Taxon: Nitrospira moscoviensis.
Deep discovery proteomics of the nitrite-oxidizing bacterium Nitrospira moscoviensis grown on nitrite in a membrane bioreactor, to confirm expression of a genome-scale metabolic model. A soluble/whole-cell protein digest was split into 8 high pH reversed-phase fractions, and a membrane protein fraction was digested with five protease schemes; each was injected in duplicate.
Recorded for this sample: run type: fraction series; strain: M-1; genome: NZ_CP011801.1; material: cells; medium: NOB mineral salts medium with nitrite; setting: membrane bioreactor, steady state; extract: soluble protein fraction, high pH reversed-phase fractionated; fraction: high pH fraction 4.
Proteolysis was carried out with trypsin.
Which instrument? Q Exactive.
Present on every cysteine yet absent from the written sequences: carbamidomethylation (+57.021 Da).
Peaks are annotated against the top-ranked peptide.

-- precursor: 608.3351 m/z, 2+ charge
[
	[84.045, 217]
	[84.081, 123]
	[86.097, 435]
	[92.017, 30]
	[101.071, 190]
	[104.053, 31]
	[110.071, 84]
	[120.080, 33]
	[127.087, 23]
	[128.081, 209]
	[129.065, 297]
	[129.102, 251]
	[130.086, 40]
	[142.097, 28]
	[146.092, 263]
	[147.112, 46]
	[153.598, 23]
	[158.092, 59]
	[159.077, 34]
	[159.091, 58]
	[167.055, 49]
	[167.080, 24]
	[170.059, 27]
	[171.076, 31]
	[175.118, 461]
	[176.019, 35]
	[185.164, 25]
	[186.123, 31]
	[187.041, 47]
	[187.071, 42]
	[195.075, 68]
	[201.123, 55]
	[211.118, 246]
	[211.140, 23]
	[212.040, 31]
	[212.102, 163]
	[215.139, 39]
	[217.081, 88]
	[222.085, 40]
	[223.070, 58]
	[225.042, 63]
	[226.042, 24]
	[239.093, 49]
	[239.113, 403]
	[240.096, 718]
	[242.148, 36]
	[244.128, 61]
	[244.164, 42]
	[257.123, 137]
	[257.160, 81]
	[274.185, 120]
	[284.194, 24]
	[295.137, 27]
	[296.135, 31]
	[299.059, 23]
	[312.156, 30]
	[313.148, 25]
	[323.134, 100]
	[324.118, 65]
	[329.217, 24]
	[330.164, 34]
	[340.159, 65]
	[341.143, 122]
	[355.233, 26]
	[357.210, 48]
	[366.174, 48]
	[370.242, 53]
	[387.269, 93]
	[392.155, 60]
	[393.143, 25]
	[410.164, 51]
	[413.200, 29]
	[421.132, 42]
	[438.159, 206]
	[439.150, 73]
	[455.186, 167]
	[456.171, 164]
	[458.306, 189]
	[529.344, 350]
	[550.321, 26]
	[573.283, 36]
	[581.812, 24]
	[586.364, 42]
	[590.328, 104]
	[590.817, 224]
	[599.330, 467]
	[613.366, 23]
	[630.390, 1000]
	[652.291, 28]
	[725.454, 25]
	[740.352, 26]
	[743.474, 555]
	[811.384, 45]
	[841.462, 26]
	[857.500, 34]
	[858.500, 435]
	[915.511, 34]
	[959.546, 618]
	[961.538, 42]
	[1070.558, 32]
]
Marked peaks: 175.118 y1 +R, 274.185 y2 +V, 387.269 y3 +L, 458.306 y4 +A, 529.344 y5 +A, 630.390 y6 +T, 743.474 y7 +I, 858.500 y8 +D, 959.546 y9 +T, 257.123 b2 +QQ, 158.092 y1-NH3, 257.160 y2-NH3, 370.242 y3-NH3, 613.366 y6-NH3, 239.113 b2-H2O, 240.096 b2-NH3, 340.159 b3-H2O, 341.143 b3-NH3, 455.186 b4-H2O, 456.171 b4-NH3, 740.352 b7-H2O, 811.384 b8-H2O, 101.071 a1, 599.330 prec-H2O++, 215.139 internal IT, 217.081 internal TD, 244.128 internal TAA, 284.194 internal ALV, 312.156 internal TDI-H2O, 330.164 internal TDI, 355.233 internal AALV, 357.210 internal ITAA, 84.045 immonium Q-NH3, 86.097 immonium L/I
Sequence: QQTDITAALVR
Certainty: confident
Modified residues: none
Theoretical neutral mass: 1214.6619 Da
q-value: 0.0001
Source protein: Uncharacterized protein (NITMOv2_2063, A0A0K2GC07)
Taxon: Nitrospira moscoviensis
Neutral mass: 1214.656 Da
Order taken from the database: none